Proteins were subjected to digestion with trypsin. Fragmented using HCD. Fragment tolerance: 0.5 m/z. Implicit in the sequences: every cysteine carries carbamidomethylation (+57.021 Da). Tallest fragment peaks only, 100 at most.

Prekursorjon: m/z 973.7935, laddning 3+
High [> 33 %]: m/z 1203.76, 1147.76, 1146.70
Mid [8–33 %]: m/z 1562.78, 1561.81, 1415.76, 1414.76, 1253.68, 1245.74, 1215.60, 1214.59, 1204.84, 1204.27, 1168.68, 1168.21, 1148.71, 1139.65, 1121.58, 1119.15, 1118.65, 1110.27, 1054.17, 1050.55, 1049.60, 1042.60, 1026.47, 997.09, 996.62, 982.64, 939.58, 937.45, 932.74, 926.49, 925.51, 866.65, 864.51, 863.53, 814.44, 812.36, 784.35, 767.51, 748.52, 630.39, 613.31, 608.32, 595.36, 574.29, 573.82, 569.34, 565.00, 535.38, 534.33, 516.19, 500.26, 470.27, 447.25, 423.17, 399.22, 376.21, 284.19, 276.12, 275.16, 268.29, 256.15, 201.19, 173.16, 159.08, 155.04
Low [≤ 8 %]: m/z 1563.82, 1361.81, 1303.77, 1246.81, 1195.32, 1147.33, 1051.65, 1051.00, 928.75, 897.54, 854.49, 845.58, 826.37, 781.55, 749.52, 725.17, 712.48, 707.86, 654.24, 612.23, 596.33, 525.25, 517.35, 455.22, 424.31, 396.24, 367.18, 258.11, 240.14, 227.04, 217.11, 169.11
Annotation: 159.08: immonium W | 173.16: a2 | 201.19: b2 | 240.14: b3-H2O | 258.11: b3 | 275.16: y2 | 376.21: y3 | 447.25: y4 | 525.25: y9^2 | 534.33: y5 | 630.39: y6-NH3 | 707.86: b13^2 | 748.52: y7 | 749.52: y7 iso1 | 781.55: b14^2 | 784.35: a8 | 812.36: b8 | 845.58: y8-H2O | 863.53: y8 | 864.51: y8 iso1 | 897.54: a9 | 925.51: b9 | 926.49: b9 iso1 | 1026.47: b10 | 1049.60: y9 | 1050.55: y9 iso1 | 1121.58: b11-H2O | 1139.65: b11 | 1146.70: y10 | 1245.74: y11 | 1246.81: y11 iso1 | 1414.76: b13 | 1415.76: b13 iso1 | 1561.81: b14 | 1562.78: b14 iso1
Interpretation: AEGN[Deamidated]GNMHITLCDFIVPWDTLSATQK (confidence 75%); AEGNGN[Deamidated]MHITLCDFIVPWDTLSATQK (confidence 15%)
Precursor neutral mass: 2918.359 Da